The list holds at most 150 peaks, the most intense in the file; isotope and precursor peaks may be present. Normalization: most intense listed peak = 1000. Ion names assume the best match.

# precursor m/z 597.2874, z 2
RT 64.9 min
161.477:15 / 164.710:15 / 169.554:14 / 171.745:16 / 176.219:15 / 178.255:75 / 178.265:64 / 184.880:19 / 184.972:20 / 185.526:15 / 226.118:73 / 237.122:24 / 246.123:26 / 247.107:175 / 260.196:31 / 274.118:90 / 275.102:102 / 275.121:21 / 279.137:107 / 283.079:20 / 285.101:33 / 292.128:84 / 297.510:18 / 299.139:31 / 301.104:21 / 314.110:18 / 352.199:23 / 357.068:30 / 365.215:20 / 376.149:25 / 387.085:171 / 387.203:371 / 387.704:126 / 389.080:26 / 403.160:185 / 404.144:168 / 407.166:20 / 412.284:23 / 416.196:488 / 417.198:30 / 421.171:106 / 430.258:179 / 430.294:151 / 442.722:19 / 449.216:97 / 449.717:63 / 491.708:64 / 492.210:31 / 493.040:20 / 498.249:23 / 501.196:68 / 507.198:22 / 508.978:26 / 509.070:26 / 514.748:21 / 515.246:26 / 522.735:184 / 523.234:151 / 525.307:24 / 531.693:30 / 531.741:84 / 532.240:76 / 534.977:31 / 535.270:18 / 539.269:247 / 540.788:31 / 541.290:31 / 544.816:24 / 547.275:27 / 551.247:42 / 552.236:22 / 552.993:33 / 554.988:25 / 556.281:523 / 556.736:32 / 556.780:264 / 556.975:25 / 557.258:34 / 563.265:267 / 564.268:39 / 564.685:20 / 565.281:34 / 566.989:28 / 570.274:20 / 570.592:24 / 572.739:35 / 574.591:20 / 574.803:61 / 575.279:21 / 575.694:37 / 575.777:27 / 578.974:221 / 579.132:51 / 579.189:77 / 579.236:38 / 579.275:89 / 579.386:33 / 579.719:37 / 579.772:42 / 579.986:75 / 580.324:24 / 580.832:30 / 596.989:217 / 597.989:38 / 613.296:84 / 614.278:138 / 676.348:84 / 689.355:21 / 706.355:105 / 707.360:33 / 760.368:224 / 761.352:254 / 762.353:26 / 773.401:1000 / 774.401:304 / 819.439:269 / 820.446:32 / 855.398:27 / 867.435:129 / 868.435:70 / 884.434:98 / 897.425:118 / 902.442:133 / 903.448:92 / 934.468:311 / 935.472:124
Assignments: 279.137 -> y2 +M[+15.9949]L, 416.196 -> y3 +H, 563.265 -> y4 +F, 676.348 -> y5 +L, 773.401 -> y6 +P, 387.203 -> y6++, 902.442 -> y7 +E, 292.128 -> b2 +QY, 421.171 -> b3 +E, 531.741 -> b8++, 352.199 -> y3-CH4SO, 884.434 -> y7-H2O, 442.722 -> y7-H2O++, 274.118 -> b2-H2O, 275.102 -> b2-NH3, 403.160 -> b3-H2O, 404.144 -> b3-NH3, 501.196 -> b4-NH3, 613.296 -> b5-H2O, 614.278 -> b5-NH3, 760.368 -> b6-H2O, 761.352 -> b6-NH3, 897.425 -> b7-H2O, 449.216 -> b7-H2O++, 522.735 -> b8-H2O++, 285.101 -> HM[+15.9949] internal, 275.121 -> b2-H2O 13C, 387.704 -> y6++ 13C, 417.198 -> y3 13C, 449.717 -> b7-H2O++ 13C, 523.234 -> b8-H2O++ 13C, 532.240 -> b8++ 13C, 564.268 -> y4 13C, 762.353 -> b6-NH3 13C, 774.401 -> y6 13C, 903.448 -> y7 13C
Proposed peptide: QYEPLFHM[+15.9949]L
Conf.: 99%
Not ruled out: none close
Modified residues: oxidation on M8
Explained intensity: 50%
Bonds covered: 7 of 8
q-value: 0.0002
Residues the ladder does not order: Q1-Y2

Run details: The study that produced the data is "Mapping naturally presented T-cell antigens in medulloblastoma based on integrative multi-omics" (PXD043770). Species of origin: Homo sapiens. Conditions of this sample: material: brain tumor tissue; clinical group: medulloblastoma; extract: HLA class I immunoprecipitation (W6/32). There was no protease digestion in this experiment. Fragment spectra were generated by CID and measured on Orbitrap Fusion Lumos.